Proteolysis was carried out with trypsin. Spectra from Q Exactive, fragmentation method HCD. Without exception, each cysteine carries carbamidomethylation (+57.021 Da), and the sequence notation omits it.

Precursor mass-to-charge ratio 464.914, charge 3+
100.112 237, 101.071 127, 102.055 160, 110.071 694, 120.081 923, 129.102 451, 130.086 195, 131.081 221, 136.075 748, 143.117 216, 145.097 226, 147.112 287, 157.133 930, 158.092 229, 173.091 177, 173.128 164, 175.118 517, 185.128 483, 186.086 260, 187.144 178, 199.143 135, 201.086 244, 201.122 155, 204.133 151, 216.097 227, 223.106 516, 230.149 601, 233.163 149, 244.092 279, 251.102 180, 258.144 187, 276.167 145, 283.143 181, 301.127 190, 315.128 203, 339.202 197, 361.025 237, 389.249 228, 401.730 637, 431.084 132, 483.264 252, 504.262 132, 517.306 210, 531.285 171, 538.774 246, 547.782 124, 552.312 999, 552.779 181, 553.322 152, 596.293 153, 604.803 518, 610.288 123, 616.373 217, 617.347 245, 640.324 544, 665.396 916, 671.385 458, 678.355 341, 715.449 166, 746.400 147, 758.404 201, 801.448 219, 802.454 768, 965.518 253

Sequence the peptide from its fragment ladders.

The precursor's neutral mass is 1391.720 Da, given m/z 464.914 and charge 3+.

y ladder, read from the C-terminal end, beginning with water plus a proton (19.018):
y1 175.118: +156.100 = R
y2 276.167: +101.049 = T
y3 389.249: +113.082 = L/I
y4 552.312: +163.063 = Y
y5 665.396: +113.084 = L/I
y6 802.454: +137.058 = H
y7 965.518: +163.064 = Y
What remains between the final y ion and the whole peptide (MH+)? 427.21 = a gap, not read here

Sequence with mass gaps: [427.21 Da]YHLYLTR. L = Leu or Ile.

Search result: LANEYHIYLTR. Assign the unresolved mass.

427.21: LANE, 427.207 by calculation
The whole peptide comes to 1391.720 Da, against 1391.720 measured.

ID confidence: firm, 99%
Peak assignments: Imm-E at 102.06, Imm-H at 110.07, Imm-Y at 136.08, a2 at 157.13, y1-NH3 at 158.09, y1 at 175.12, b2 at 185.13, int(AN) at 186.09, int(NE-CO) at 216.10, int(NE) at 244.09, y2 at 276.17, int(YH) at 301.13, int(ANE) at 315.13, y3 at 389.25, y6(2+) at 401.73, y7(2+) at 483.26, y8-H2O(2+) at 538.77, y8(2+) at 547.78, y4 at 552.31, y9-NH3(2+) at 596.29, y9(2+) at 604.80, y10(2+) at 640.32, y5 at 665.40, y6 at 802.45, y7 at 965.52